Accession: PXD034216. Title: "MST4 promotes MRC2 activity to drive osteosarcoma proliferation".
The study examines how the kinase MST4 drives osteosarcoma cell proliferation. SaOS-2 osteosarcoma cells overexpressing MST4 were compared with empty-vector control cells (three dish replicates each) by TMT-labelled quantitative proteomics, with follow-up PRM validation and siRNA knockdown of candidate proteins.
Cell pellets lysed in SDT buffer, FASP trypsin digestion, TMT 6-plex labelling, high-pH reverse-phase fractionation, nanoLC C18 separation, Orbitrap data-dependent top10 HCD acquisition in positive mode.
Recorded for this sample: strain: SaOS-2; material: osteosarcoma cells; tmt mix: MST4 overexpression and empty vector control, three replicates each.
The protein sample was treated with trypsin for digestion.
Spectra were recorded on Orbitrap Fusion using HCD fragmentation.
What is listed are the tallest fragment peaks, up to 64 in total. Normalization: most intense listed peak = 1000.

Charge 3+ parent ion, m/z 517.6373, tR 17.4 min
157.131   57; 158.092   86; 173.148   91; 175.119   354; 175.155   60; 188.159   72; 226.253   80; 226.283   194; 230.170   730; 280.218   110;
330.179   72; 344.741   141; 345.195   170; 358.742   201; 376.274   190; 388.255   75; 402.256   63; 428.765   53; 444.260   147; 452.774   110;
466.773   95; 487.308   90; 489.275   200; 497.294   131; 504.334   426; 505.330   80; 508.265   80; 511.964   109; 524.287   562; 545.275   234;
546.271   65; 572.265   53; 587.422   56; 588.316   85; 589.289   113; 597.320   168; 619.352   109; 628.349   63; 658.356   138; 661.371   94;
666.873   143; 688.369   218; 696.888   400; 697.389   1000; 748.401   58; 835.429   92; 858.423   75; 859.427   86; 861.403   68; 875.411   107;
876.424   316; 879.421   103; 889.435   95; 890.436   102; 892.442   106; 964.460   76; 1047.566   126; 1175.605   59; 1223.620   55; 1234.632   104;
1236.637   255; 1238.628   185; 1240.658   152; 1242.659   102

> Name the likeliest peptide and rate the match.
- [+229.1629]-K[+229.1629]ESEDQK[+229.1629] [near certain, 99%]

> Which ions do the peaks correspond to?
- 230.170: intact tag
- 524.287: b5²⁺
- 504.334: y2
- 358.742: b2²⁺
- 376.274: y1
- 1047.566: b5
- 619.352: y3
- 511.964: p-NH3³⁺
- 466.773: b4²⁺
- 835.429: y5
- 487.308: y2-NH3
- 588.316: b6²⁺
- 964.460: y6
- 402.256: b3²⁺
- 748.401: y4
- 587.422: b1

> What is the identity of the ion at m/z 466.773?
The peak at m/z 466.773 is b4²⁺: the first 4 residues (KESE), charge 2+.

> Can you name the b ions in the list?
b1, b2, b3, b4, b5 and b6.

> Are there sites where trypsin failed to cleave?
After K1; 1 in total.